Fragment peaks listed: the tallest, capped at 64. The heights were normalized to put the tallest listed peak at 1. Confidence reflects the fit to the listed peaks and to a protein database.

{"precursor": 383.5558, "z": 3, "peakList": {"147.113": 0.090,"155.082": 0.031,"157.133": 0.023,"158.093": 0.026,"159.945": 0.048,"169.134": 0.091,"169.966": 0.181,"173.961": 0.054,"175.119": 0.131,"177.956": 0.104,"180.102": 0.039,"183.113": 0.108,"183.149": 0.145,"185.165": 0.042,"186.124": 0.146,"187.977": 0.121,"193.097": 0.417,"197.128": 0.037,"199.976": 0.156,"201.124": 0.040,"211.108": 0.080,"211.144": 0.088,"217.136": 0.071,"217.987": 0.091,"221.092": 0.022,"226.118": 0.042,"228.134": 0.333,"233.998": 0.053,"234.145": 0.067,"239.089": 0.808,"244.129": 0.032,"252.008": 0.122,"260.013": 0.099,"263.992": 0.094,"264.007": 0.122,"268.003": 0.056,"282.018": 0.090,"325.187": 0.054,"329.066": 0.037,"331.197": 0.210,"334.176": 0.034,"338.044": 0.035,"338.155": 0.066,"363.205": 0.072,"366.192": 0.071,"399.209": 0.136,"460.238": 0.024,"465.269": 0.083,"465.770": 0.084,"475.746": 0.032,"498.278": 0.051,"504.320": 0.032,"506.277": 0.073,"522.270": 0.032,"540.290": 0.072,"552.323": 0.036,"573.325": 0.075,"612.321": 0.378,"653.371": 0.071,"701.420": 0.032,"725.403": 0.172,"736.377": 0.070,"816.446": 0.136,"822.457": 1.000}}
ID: LNVPLNVHSR
Posterior probability: 0.99
Also possible: none
Modifications: none; Molecular formula: C50H85N17O14; Calculated monoisotopic mass: 1147.6462 Da; Error: -0.5 ppm; Matched intensity: 33%; Bonds covered: 7 of 9; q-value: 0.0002; Source protein: Putative deoxyribonuclease TATDN3 (Tatdn3, Q3U1C6); Location: 137-146; Order not shown by the fragments: L1-N2, H8-S9
Peak identities: [(158.09, "y1-NH3"), (175.12, "y1"), (211.11, "b2-NH3"), (228.13, "b2"), (325.19, "int(PLN)"), (363.21, "y6^2"), (399.21, "y3"), (498.28, "y4"), (612.32, "y5"), (725.40, "y6"), (822.46, "y7")]

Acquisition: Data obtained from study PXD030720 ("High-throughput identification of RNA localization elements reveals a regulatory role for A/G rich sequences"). Organism(s): Mus musculus. Proteins were digested with trypsin. Mass spectrometer used: Q Exactive HF. Charge deconvolution was applied to those fragments whose charge was readable.